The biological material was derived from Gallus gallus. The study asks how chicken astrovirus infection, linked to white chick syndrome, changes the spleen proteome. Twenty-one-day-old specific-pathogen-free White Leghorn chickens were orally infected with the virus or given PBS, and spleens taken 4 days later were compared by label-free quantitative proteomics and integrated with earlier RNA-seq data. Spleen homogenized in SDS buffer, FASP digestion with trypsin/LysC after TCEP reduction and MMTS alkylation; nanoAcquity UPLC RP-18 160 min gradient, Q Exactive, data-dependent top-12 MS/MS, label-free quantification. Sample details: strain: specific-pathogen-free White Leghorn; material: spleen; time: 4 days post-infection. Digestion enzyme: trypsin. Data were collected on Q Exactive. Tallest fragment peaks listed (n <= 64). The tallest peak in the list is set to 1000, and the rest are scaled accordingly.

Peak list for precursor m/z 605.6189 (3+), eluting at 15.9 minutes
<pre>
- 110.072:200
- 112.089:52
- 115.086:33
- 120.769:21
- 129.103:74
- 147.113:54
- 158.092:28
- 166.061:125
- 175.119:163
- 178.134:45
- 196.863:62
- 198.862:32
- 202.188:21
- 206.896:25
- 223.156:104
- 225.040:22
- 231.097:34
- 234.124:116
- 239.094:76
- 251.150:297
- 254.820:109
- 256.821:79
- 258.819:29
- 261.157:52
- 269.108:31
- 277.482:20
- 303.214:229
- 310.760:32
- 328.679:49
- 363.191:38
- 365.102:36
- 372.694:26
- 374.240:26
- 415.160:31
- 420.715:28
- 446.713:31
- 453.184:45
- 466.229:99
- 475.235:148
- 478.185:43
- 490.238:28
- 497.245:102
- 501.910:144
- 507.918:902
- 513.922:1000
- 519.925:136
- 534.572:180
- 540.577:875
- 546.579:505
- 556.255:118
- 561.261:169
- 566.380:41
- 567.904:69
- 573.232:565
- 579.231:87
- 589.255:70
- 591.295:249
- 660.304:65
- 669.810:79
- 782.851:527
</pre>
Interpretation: LHPEEHTEHASEDKR, 0.90
Modified residues: none
Formula: C75H115N25O28
Calculated monoisotopic mass: 1813.8343 Da
Precursor error: +0.3 ppm
Matched intensity: 19%
Protein match: Family with sequence similarity 129 member A (FAM129A, A0A8V0YCB0)
Taxon: Gallus gallus
Residues the ladder does not order: L1-H2, P3-E4, E5-D13
Peak assignments:
<pre>
- 110.072:200 imm. H
- 112.089:52 unknown
- 115.086:33 unknown
- 120.769:21 unknown
- 129.103:74 unknown
- 147.113:54 unknown
- 158.092:28 y1-NH3
- 166.061:125 unknown
- 175.119:163 y1
- 178.134:45 unknown
- 196.863:62 unknown
- 198.862:32 unknown
- 202.188:21 unknown
- 206.896:25 unknown
- 223.156:104 a2
- 225.040:22 unknown
- 231.097:34 unknown
- 234.124:116 unknown
- 239.094:76 unknown
- 251.150:297 b2
- 254.820:109 unknown
- 256.821:79 unknown
- 258.819:29 unknown
- 261.157:52 unknown
- 269.108:31 unknown
- 277.482:20 unknown
- 303.214:229 y2
- 310.760:32 unknown
- 328.679:49 unknown
- 363.191:38 unknown
- 365.102:36 unknown
- 372.694:26 unknown
- 374.240:26 unknown
- 415.160:31 unknown
- 420.715:28 unknown
- 446.713:31 unknown
- 453.184:45 unknown
- 466.229:99 unknown
- 475.235:148 unknown
- 478.185:43 unknown
- 490.238:28 unknown
- 497.245:102 unknown
- 501.910:144 unknown
- 507.918:902 unknown
- 513.922:1000 unknown
- 519.925:136 unknown
- 534.572:180 unknown
- 540.577:875 unknown
- 546.579:505 unknown
- 556.255:118 unknown
- 561.261:169 unknown
- 566.380:41 unknown
- 567.904:69 unknown
- 573.232:565 unknown
- 579.231:87 unknown
- 589.255:70 unknown
- 591.295:249 unknown
- 660.304:65 unknown
- 669.810:79 y11(2+)
- 782.851:527 y13(2+)
</pre>